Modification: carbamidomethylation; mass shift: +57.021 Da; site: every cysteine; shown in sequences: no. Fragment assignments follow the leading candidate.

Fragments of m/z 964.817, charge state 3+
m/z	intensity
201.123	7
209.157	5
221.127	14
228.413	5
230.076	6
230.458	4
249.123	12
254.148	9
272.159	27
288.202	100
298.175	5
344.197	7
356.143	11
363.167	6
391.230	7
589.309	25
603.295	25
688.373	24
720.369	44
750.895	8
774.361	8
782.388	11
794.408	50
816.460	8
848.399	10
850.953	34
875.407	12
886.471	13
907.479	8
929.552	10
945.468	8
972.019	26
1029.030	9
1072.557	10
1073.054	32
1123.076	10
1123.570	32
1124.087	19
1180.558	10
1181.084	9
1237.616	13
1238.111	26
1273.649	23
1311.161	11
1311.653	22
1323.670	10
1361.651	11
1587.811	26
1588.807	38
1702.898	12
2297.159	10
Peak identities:
201.123 internal VT
221.127 internal TF-CO
230.076 internal ND
249.123 internal TF
254.148 b3-H2O
272.159 b3
288.202 y2
363.167 internal TFN
589.309 y4
688.373 y5
750.895 y13++
794.408 y14++
816.460 y6
850.953 y15++
907.479 y16++
929.552 y7
1029.030 y18++
1072.557 y19++
1123.076 y20++
1237.616 y22++
1238.111 y22++ 13C
1273.649 y10
1311.161 y23++
1311.653 y23++ 13C
1361.651 y24++
1587.811 y14
1588.807 y14 13C
What it could be:
- AVTFNDTSDQIISGGIDNDIKVWDLR: almost certain
Modified residues: none; Calculated mass: 2891.4301 Da; Share of listed intensity explained: 62%; Source protein: U5 small nuclear ribonucleoprotein 40 kDa protein (SNRNP40, Q96DI7); Position in protein: 198-223; Order taken from the database: A1-V2, N5-D6, D9-Q10, G14-I16, D17-D19, W23-D24, L25-R26

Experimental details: The material is from Homo sapiens. Experimental condition: strain: K562; treatment: none (nuclear proteome); extract: nuclear extract, FASP digest; method: label-free, UPS2 spike-in. Fragmented by HCD.